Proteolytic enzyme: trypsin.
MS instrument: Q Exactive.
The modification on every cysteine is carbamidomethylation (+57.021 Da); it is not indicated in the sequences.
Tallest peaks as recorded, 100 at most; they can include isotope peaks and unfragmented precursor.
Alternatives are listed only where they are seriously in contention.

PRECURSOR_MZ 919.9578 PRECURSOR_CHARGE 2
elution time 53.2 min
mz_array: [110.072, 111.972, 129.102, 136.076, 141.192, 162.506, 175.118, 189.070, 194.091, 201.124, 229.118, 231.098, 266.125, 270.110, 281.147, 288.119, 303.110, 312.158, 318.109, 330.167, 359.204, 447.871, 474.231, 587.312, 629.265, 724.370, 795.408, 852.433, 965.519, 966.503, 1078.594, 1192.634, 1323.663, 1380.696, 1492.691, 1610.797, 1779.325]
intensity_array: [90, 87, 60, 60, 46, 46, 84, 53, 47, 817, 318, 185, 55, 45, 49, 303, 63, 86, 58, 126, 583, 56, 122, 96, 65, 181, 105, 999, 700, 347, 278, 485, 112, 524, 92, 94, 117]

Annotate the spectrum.
| m/z | ion |
|---|---|
| 175.118 | y1 +R |
| 359.204 | y3 +SP |
| 474.231 | y4 +D |
| 587.312 | y5 +I |
| 724.370 | y6 +H |
| 795.408 | y7 +A |
| 852.433 | y8 +G |
| 965.519 | y9 +I |
| 1078.594 | y10 +I |
| 1192.634 | y11 +N |
| 1323.663 | y12 +M |
| 1380.696 | y13 +G |
| 1610.797 | y15 +TE |
| 229.118 | b2 +DI |
| 330.167 | b3 +T |
| 1492.691 | y14-NH3 |
| 312.158 | b3-H2O |
| 629.265 | b6-H2O |
| 201.124 | a2 |
| 189.070 | int. GM |
| 231.098 | int. TE |
| 266.125 | int. GAH |
| 270.110 | int. TEG-H2O |
| 288.119 | int. TEG |
| 303.110 | int. GMN |
| 318.109 | int. EGM |
| 110.072 | immonium H |

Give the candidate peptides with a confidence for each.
{"DITEGMNIIGAHIDSPR": "99%"}